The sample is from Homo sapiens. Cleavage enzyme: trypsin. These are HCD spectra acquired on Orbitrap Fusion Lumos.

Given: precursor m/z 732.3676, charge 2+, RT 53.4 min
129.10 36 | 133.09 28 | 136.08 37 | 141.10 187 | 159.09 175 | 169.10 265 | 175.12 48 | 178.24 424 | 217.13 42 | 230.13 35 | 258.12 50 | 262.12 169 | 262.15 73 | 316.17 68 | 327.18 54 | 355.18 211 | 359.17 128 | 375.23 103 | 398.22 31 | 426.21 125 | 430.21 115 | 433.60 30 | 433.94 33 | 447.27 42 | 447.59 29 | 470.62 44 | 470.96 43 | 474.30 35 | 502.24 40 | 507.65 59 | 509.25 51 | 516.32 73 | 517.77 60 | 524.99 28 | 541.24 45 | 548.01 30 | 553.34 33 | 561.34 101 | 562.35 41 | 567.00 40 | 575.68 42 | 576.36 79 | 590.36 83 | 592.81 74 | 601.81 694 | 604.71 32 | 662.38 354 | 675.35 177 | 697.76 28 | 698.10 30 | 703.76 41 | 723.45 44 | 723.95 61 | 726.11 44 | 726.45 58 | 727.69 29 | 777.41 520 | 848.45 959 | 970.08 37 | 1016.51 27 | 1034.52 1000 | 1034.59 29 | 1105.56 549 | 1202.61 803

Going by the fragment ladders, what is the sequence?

With a charge of 2+, the precursor at m/z 732.3676 amounts to 1462.721 Da as a neutral molecule.

y ladder (C-terminus first), start = water + proton (19.018):
y1 175.12: +156.10 = R
y2 262.15: +87.03 = S
y3 375.23: +113.08 = L/I
y4 474.30: +99.07 = V
y5 561.34: +87.04 = S
y6 662.38: +101.04 = T
y7 777.41: +115.03 = D
y8 848.45: +71.04 = A
y9 1034.52: +186.07 = W
y10 1105.56: +71.04 = A
y11 1202.61: +97.05 = P
From the last y ion up to MH+: 261.12 = a gap consistent with F + N

b series read N-terminus first; origin at a proton (1.007):
b2 262.12: +261.11 = a gap consistent with F + N
b3 359.17: +97.05 = P
b4 430.21: +71.04 = A

Partial sequence: [261.11]PAWADTSVLSR. L = Leu or Ile.

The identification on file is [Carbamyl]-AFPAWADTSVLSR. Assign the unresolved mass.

[Carbamyl]-AF weighs 261.111, for the gap of 261.11.
The whole peptide comes to 1462.720 Da, against 1462.721 measured.

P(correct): 85%
Fragment annotation: internal PA-CO at 141.10, W immonium at 159.09, internal PA at 169.10, y1 at 175.12, internal AW-CO at 230.13, internal AW at 258.12, b2 at 262.12, y2 at 262.15, internal FPA at 316.17, internal PAW at 355.18, b3 at 359.17, y3 at 375.23, internal PAWA at 426.21, b4 at 430.21, y4 at 474.30, internal FPAW at 502.24, y9-NH3^2 at 509.25, y9^2 at 517.77, internal PAWAD at 541.24, y5 at 561.34, y11-H2O^2 at 592.81, y11^2 at 601.81, y6 at 662.38, y12^2 at 675.35, y7 at 777.41, y8 at 848.45, y9-H2O at 1016.51, y9 at 1034.52, y10 at 1105.56, y11 at 1202.61